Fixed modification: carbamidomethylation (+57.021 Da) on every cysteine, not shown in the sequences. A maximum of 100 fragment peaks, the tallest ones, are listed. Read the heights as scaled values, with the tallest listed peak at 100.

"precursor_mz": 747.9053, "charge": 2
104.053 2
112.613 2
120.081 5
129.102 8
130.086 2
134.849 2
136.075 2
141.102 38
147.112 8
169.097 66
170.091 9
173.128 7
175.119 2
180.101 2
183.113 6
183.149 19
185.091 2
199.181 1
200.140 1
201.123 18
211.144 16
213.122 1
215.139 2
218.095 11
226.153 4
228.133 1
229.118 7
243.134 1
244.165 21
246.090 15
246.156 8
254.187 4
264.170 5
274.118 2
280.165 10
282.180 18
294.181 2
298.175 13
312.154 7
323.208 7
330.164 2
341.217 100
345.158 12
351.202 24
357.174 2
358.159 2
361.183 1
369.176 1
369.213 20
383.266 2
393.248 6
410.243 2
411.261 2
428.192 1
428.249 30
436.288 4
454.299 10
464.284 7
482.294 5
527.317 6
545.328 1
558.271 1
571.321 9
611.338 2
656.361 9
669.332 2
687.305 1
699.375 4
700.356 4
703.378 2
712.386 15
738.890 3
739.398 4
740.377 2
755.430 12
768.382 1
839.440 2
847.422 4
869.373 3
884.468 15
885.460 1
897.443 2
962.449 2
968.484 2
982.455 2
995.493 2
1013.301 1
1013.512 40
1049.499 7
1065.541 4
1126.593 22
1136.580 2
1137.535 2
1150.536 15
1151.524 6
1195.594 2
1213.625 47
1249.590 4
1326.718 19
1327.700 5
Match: APLSIEEVEVSPPK
Assignment confidence: 0.99
Precursor error: -1.1 ppm
Explained intensity: 78%
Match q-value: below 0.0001
Source protein: S-(hydroxymethyl)glutathione dehydrogenase (TRIADDRAFT_55892, B3RW57)
Location: 21-34
Interpreted peaks:
m/z 129.102: y1-H2O
m/z 130.086: y1-NH3
m/z 141.102: a2
m/z 147.112: y1
m/z 169.097: b2
m/z 173.128: int(LS-CO)
m/z 183.113: int(LS-H2O)
m/z 183.149: int(PL-CO)
m/z 185.091: int(SP)
m/z 201.123: int(LS)
m/z 211.144: int(PL)
m/z 215.139: int(IE-CO)
m/z 226.153: y2-H2O
m/z 229.118: int(EV)
m/z 243.134: int(IE)
m/z 244.165: y2
m/z 254.187: a3
m/z 264.170: b3-H2O
m/z 280.165: int(PLS-H2O)
m/z 282.180: b3
m/z 298.175: int(PLS)
m/z 312.154: int(SIE-H2O)
m/z 323.208: y3-H2O
m/z 330.164: int(SIE)
m/z 341.217: y3
m/z 351.202: b4-H2O
m/z 358.159: int(EEV)
m/z 369.213: b4
m/z 410.243: y4-H2O
m/z 411.261: int(PLSI)
m/z 428.249: y4
m/z 454.299: a5
m/z 464.284: b5-H2O
m/z 482.294: b5
m/z 527.317: y5
m/z 611.338: b6
m/z 656.361: y6
m/z 703.378: y13-H2O++
m/z 712.386: y13++
m/z 740.377: b7
m/z 755.430: y7
m/z 884.468: y8
m/z 968.484: b9
m/z 995.493: y9-H2O
m/z 1013.512: y9
m/z 1126.593: y10
m/z 1136.580: b11-H2O
m/z 1213.625: y11
m/z 1326.718: y12
Further peaks fit a co-eluting peptide: NMVTSDFEPLDAR, 2+, precursor 747.85. Ions: y1 175.119, b2 246.090, y2 246.156, b3 345.158, y3 361.183, y5 571.321, y6 700.356, y7 847.422, y8 962.449, y10 1150.536

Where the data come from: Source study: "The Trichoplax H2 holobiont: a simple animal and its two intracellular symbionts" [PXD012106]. This one is from Trichoplax sp. H2. Proteins were digested with trypsin. The peptide ions were fragmented by HCD; the mass spectrometer was Q Exactive.